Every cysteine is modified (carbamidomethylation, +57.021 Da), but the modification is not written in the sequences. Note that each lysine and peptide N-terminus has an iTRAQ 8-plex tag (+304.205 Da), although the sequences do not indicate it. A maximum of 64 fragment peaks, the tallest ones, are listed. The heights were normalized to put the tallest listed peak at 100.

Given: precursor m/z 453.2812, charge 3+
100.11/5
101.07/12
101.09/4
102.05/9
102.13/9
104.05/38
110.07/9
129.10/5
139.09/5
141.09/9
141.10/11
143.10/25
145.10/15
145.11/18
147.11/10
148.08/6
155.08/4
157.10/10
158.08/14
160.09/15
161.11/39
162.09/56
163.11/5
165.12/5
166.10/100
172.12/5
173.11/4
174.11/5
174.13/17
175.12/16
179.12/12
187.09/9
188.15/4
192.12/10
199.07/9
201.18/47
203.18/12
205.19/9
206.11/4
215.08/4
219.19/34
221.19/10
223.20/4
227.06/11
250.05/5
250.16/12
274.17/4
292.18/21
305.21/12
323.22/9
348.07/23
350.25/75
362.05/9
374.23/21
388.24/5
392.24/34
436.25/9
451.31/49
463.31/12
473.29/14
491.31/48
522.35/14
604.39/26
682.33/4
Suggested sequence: SVIMTAK, probability 95%
PTMs: only the fixed ones
Calculated monoisotopic mass: 1356.8260 Da
Matched intensity: 23%
Backbone bonds with an ion: 5 of 6
Neutral mass: 1356.822 Da
Fragment assignments: 104.05 is immonium M, 305.21 is intact tag, 392.24 is b1, 451.31 is y1, 463.31 is a2, 473.29 is b2-H2O, 491.31 is b2, 522.35 is y2, 604.39 is b3

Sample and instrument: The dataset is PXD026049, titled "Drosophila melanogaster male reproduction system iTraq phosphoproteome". Taxonomy: Drosophila melanogaster. The study asks how Wolbachia (wMel) infection changes the phosphoproteome of the male reproductive system of Drosophila melanogaster, in relation to spermatogenesis. Male reproductive systems from Wolbachia-infected flies and uninfected (Wolbachia-free) flies were compared in three biological replicates each using iTRAQ labelling and phosphopeptide enrichment. Experimental condition: material: male reproductive system (testis, accessory gland, ejaculatory duct, ejaculatory bulb); extract: TiO2 phosphopeptide enrichment; mixed conditions: Wolbachia wMel-infected and uninfected males, 3 replicates each. enzyme=trypsin. MS2 spectra: HCD, acquired on Q Exactive HF.